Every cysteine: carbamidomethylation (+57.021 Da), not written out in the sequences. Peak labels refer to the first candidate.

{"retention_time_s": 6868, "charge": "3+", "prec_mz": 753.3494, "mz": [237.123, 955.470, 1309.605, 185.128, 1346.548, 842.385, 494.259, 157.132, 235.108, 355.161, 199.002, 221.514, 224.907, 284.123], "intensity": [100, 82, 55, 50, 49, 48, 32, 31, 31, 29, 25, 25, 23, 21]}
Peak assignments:
237.123 y2
185.128 b2
842.385 b9
955.470 b10
1309.605 b14
157.132 a2
284.123 PEG internal
355.161 PEGA internal
Leading candidate: AILAGEGDDLPEGAFYMVGDFA [60%]
Precursor neutral mass: 2257.026 Da

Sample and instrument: Sample species: Sordaria macrospora. Experimental condition: strain: R19027 (wild type); genotype: wild type; genome: PRJNA391581; material: mycelium; time: 7 days; medium: BMM liquid medium; method: trypsin digestion, pH 8. Cleavage enzyme: trypsin.